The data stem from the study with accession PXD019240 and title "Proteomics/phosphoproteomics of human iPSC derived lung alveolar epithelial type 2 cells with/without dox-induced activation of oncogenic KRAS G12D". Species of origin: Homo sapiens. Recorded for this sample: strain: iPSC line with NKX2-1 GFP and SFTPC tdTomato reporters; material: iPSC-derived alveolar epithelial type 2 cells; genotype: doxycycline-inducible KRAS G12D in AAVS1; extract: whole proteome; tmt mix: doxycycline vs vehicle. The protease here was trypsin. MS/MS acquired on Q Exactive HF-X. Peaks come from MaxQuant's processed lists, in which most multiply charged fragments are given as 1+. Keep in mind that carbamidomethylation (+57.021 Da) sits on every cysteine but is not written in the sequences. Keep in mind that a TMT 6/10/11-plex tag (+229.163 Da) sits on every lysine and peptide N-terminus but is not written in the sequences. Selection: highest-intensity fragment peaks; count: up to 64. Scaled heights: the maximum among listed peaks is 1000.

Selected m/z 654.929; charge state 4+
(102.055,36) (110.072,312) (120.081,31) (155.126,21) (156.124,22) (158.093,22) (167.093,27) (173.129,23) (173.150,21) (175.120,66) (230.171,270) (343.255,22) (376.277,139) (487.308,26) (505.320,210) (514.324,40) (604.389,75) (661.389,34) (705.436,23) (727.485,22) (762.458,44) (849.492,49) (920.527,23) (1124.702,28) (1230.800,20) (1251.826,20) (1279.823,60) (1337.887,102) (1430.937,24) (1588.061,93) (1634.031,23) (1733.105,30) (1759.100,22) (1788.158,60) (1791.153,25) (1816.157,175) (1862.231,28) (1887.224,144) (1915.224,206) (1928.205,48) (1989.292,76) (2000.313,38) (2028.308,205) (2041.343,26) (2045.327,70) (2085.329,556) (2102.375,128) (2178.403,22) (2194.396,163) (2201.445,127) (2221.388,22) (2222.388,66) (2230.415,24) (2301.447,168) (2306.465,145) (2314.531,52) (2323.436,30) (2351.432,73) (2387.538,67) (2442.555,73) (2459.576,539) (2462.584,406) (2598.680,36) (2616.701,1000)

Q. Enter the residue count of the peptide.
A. 16 residues.

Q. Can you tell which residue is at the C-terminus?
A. The residue is arginine (R).

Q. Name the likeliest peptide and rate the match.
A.
#1 GKFMKPGKVVLVLAGR - 0.99

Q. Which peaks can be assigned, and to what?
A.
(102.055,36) [unknown] (110.072,312) [unknown] (120.081,31) [Imm-F] (155.126,21) [unknown] (156.124,22) [unknown] (158.093,22) [y1-17] (167.093,27) [unknown] (173.129,23) [unknown] (173.150,21) [unknown] (175.120,66) [y1] (230.171,270) [intact tag] (343.255,22) [unknown] (376.277,139) [unknown] (487.308,26) [unknown] (505.320,210) [unknown] (514.324,40) [unknown] (604.389,75) [unknown] (661.389,34) [unknown] (705.436,23) [unknown] (727.485,22) [y7] (762.458,44) [unknown] (849.492,49) [unknown] (920.527,23) [unknown] (1124.702,28) [unknown] (1230.800,20) [unknown] (1251.826,20) [a5] (1279.823,60) [b5] (1337.887,102) [y11] (1430.937,24) [unknown] (1588.061,93) [unknown] (1634.031,23) [unknown] (1733.105,30) [unknown] (1759.100,22) [unknown] (1788.158,60) [unknown] (1791.153,25) [b8] (1816.157,175) [unknown] (1862.231,28) [unknown] (1887.224,144) [unknown] (1915.224,206) [unknown] (1928.205,48) [unknown] (1989.292,76) [b10] (2000.313,38) [unknown] (2028.308,205) [unknown] (2041.343,26) [unknown] (2045.327,70) [unknown] (2085.329,556) [unknown] (2102.375,128) [b11] (2178.403,22) [unknown] (2194.396,163) [unknown] (2201.445,127) [b12] (2221.388,22) [unknown] (2222.388,66) [unknown] (2230.415,24) [unknown] (2301.447,168) [unknown] (2306.465,145) [unknown] (2314.531,52) [b13] (2323.436,30) [unknown] (2351.432,73) [unknown] (2387.538,67) [unknown] (2442.555,73) [unknown] (2459.576,539) [unknown] (2462.584,406) [unknown] (2598.680,36) [unknown] (2616.701,1000) [precursor]

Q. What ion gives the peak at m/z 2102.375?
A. The signal at m/z 2102.375 is annotated b11: the first 11 residues (GKFMKPGKVVL), charge 1+.

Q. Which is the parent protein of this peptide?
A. Large ribosomal subunit protein eL27 (RPL27, P61353), residues 2 to 17.

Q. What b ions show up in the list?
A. b5, b8, b10, b11, b12 and b13.

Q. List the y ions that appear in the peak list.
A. y1, y7 and y11.